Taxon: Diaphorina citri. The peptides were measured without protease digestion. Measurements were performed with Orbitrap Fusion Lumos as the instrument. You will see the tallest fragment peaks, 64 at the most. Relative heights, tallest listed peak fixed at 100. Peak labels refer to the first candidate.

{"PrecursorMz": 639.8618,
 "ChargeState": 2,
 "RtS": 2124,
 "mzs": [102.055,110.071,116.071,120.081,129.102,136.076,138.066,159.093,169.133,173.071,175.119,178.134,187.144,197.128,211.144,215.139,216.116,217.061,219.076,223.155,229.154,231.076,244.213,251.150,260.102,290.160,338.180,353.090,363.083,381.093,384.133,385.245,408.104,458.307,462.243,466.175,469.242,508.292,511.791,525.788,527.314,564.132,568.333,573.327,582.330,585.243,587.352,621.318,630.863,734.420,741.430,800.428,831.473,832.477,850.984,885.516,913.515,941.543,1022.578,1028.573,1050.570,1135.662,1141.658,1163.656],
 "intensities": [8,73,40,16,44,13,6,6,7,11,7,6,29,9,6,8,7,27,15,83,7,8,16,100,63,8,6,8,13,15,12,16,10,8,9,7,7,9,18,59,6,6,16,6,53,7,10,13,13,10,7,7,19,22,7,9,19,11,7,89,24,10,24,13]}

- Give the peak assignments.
  116.071 → y1+
229.154 → y2+
741.430 → y7+
941.543 → y9+
1028.573 → y10+
1141.658 → y11+
251.150 → b2+
338.180 → b3+
469.242 → b9++
1050.570 → b10+
525.788 → b10++
1163.656 → b11+
582.330 → b11++
211.144 → y2-H2O+
573.327 → b11-H2O++
223.155 → a2+
1022.578 → a10+
1135.662 → a11+
630.863 → p-H2O++
110.071 → imm(H)

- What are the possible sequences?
  HLSSLARDGLIP - high

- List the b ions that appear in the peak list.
  b2, b3, b9, b10 and b11.

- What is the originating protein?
  Uncharacterized protein LOC103508462 isoform X1 (LOC103508462, A0A3Q0IWU5), residues 35 to 46; number of other genes with the same peptide: 1.

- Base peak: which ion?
  The identity of the m/z 251.150 peak is b2+: the first 2 residues (HL), charge 1+.